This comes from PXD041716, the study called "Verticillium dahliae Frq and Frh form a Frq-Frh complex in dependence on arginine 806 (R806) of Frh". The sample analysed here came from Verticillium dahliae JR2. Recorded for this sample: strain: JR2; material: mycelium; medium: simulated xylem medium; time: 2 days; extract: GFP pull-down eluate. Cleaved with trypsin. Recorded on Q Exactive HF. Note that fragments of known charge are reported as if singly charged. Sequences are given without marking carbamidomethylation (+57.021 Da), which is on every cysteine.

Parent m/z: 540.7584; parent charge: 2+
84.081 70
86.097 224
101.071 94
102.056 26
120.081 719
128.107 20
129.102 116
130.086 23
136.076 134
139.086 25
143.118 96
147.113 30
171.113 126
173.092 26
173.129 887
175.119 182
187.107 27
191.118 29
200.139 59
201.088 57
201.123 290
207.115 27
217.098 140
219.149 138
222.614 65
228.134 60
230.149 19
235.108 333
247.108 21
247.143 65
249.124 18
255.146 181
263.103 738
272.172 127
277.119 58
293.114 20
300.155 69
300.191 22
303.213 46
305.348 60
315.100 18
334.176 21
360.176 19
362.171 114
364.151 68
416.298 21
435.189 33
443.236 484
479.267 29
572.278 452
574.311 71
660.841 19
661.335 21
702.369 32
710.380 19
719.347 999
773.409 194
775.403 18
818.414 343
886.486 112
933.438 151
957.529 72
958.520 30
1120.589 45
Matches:
- FDVFEGNPR - near certain
PTMs: none | Precursor neutral mass: 1079.502 Da
Assignments: 175.119 -> y1 +R, 272.172 -> y2 +P, 443.236 -> y4 +GN, 572.278 -> y5 +E, 719.347 -> y6 +F, 360.176 -> y6²⁺, 818.414 -> y7 +V, 933.438 -> y8 +D, 263.103 -> b2 +FD, 362.171 -> b3 +V, 255.146 -> y2-NH3, 235.108 -> a2, 334.176 -> a3, 219.149 -> int VF-CO, 247.143 -> int VF, 249.124 -> int FE-CO, 277.119 -> int FE, 102.056 -> E immonium, 120.081 -> F immonium